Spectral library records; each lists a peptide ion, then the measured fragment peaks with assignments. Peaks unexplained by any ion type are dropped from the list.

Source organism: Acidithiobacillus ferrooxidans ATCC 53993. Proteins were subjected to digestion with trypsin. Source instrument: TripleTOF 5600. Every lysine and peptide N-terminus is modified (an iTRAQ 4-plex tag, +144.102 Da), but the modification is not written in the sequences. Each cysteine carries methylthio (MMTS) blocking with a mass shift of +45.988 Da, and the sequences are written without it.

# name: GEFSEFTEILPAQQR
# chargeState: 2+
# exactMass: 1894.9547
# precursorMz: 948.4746
m/z	intensidad	asignación
175.12	82	y(1)
303.18	275	y(2)
331.17	532	b(2)
431.22	95	y(3)
450.25	350	a(3)
478.24	579	b(3)
502.26	67	y(4)
547.26	378	b(4)-H2O
565.26	489	b(4)
582.29	338	y(5)-NH3
599.32	1000	y(5)
666.31	190	a(5)
676.30	281	b(5)-H2O
694.31	733	b(5)
695.38	93	y(6)-NH3
712.40	550	y(6)
813.38	152	a(6)
825.48	485	y(7)
841.37	436	b(6)
924.41	236	b(7)-H2O
942.42	158	b(7)
954.53	459	y(8)
1053.44	302	b(8)-H2O
1055.57	807	y(9)
1071.46	479	b(8)
1166.52	65	b(9)-H2O
1184.54	435	b(9)
1202.65	810	y(10)
1279.61	67	b(10)-H2O
1297.64	279	b(10)
1313.65	79	y(11)-H2O
1331.68	437	y(11)
1400.72	139	y(12)-H2O
1418.70	732	y(12)
1547.74	68	y(13)-H2O
1565.77	467	y(13)
1694.84	156	y(14)
END
Estimated confidence: near certain, 99%

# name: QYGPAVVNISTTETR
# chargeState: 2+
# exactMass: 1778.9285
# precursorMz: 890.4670
m/z	intensidad	asignación
245.17	146	a(1)
273.17	406	b(1)
276.17	139	y(2)
388.18	32	y(3)-NH3
408.24	32	a(2)
436.24	166	b(2)
481.28	32	internal PAVVN
489.22	45	y(4)-NH3
493.25	222	b(3)
590.28	44	y(5)-NH3
607.31	45	y(5)
661.33	239	b(5)
694.34	179	y(6)
732.42	127	a(6)
760.41	229	b(6)
807.41	65	y(7)
859.47	185	b(7)
881.47	39	precursor-H2O++
881.95	133	precursor-NH3++
904.43	45	y(8)-NH3
921.46	315	y(8)
973.51	39	b(8)
1020.53	435	y(9)
1119.58	192	y(10)
1190.64	116	y(11)
1270.69	40	y(12)-NH3
1287.67	510	y(12)
1326.72	32	y(13)-H2O
1327.69	63	y(13)-NH3
1344.70	683	y(13)
1486.75	34	b(13)-H2O
1489.77	75	y(14)-H2O
1507.75	1000	y(14)
END
Estimated confidence: near certain, 99%